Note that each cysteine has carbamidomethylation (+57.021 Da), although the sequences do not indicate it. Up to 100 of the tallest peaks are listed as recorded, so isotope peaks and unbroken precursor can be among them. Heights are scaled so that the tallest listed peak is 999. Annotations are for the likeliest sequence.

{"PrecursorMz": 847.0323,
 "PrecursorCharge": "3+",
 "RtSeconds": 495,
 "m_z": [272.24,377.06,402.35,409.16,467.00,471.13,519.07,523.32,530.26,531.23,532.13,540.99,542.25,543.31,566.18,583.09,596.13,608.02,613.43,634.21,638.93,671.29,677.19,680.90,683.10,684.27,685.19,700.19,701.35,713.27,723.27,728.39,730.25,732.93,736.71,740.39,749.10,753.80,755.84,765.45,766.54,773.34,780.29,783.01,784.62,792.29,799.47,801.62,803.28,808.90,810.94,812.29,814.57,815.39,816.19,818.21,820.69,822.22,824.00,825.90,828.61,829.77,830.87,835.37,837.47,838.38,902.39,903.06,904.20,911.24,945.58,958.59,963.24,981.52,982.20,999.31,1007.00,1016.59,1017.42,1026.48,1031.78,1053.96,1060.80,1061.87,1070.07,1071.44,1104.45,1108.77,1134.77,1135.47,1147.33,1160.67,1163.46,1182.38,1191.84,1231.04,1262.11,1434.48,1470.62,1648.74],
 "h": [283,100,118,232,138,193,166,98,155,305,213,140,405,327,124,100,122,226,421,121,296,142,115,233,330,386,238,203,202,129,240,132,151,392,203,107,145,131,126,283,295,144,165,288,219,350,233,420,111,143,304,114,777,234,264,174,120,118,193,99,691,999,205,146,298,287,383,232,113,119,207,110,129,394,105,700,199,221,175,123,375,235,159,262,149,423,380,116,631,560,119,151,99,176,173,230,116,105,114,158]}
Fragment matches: y2 at 272.24; y4 at 471.13; y5 at 542.25; y6 at 613.43; y7 at 700.19; y9 at 902.39; y11 at 1160.67; y17(3+) at 583.09; y19(2+) at 981.52; y21(2+) at 1060.80; b21(2+) at 999.31; b24(2+) at 1134.77; b12 or y22(2+) at 1104.45
Likeliest peptide: ASSSSASSQSHSSTSEEDSSAAAQPR
Confidence: 0.99
Modified residues: none; Elemental formula: C96H155N33O48; Calculated mass: 2538.0702 Da; Explained intensity: 19%; Protein match: Fibronectin type III domain-containing protein 1 (Fndc1, A0A6I8MWX0); Position in protein: 680-705; Protein's organism: Mus musculus; Neutral mass: 2538.075 Da

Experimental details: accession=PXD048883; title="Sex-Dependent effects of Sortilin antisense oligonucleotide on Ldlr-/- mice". Organism: Mus musculus. Sample details: material: aortic arch; genotype: Ldlr knockout; medium: high-fat diet; time: 15 weeks of treatment; treatment: control antisense oligonucleotide (ASO-CT). Protein digestion was performed with trypsin. Which instrument and fragmentation? Orbitrap Fusion Lumos and CID. The fragment scans are low resolution (about ±0.5 m/z).